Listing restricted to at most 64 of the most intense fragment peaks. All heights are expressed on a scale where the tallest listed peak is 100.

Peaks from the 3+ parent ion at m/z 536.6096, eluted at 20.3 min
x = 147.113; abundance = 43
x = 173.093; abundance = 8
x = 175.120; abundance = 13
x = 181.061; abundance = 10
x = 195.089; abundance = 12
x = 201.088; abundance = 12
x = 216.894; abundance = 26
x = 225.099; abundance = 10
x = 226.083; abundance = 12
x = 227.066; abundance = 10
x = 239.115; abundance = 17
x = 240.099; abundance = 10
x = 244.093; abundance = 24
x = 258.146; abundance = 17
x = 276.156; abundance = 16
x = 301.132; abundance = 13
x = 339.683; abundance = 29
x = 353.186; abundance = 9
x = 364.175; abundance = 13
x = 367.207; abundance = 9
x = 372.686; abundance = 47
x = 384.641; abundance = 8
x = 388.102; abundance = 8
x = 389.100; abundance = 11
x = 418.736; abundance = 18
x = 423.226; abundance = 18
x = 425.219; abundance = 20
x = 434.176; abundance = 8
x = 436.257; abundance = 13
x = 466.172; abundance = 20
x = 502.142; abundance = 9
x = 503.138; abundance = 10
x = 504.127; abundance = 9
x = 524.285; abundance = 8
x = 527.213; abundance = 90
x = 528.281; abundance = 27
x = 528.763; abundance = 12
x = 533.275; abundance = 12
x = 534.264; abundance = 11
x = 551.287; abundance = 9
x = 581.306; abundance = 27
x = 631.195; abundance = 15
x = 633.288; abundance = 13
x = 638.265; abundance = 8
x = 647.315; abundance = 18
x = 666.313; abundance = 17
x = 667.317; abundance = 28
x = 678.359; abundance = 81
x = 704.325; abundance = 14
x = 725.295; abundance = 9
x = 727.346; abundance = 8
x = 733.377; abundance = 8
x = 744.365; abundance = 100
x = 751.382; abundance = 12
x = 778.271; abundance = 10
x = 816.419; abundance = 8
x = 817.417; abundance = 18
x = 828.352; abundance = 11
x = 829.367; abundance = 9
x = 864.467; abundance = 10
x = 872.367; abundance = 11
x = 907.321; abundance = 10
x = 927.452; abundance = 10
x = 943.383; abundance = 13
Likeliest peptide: THKPAESIPNTQER
How sure: 99%
Not ruled out: -
Molecular formula: C67H110N22O24 | Theoretical neutral mass: 1606.8063 Da | Error: +0.4 ppm | Bonds covered: 7 of 13 | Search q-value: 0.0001 | Protein match: Protein phosphatase 1 regulatory subunit 1A (PPP1R1A, F1N3V8) | Position in protein: 133-146
Annotation: y1 175.120; y4 533.275; y5 647.315; y6 744.365; y6(2+) 372.686; b2 239.115; b3 367.207; b7 751.382; b8 864.467; y6-NH3 727.346; y6-NH3(2+) 364.175; y8-NH3 927.452; b7-H2O 733.377

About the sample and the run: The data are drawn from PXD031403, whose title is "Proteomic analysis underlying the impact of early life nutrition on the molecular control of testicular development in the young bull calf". The material is from Bos taurus. Experimental condition: material: testes parenchyma. Proteins were cut into peptides with trypsin. Mass spectrometer: Q Exactive. Fragmentation method: HCD.